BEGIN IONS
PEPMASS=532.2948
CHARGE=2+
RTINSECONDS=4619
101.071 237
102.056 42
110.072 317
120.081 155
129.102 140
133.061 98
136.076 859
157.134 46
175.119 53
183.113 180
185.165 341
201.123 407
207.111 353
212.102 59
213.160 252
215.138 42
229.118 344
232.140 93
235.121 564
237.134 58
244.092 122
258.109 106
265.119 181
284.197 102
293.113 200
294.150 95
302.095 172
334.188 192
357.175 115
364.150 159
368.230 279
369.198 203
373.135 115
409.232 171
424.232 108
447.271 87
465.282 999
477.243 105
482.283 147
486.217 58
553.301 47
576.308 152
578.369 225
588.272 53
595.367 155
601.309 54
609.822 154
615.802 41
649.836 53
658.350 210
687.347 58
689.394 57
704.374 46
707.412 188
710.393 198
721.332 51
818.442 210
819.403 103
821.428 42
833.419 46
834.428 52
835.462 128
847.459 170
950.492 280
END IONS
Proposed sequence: LDQELPHVL (confidence 99%)
PTMs: none
Error: +3.8 ppm
Matched intensity: 44%
Backbone bonds with an ion: 7 of 8
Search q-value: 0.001
Measured neutral mass: 1062.575 Da
Order taken from the database: V8-L9
Ion assignments: 368.230 = y3, 465.282 = y4, 578.369 = y5, 707.412 = y6, 835.462 = y7, 950.492 = y8, 229.118 = b2, 357.175 = b3, 486.217 = b4, 833.419 = b7, 213.160 = y2-H2O, 447.271 = y4-H2O, 689.394 = y6-H2O, 818.442 = y7-NH3, 409.232 = y7-H2O^2, 201.123 = a2, 334.188 = int. PHV, 373.135 = int. DQE, 477.243 = int. ELPH, 101.071 = imm. Q, 102.056 = imm. E, 110.072 = imm. H

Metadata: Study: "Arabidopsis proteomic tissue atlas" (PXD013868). Organism of origin: Arabidopsis thaliana. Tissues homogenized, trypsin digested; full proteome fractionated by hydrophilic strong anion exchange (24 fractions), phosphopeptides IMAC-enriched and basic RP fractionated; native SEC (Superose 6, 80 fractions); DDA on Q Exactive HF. Conditions of this sample: strain: Columbia-0; genotype: wild type. Enzyme: trypsin. Fragmentation: HCD; instrument: Q Exactive HF.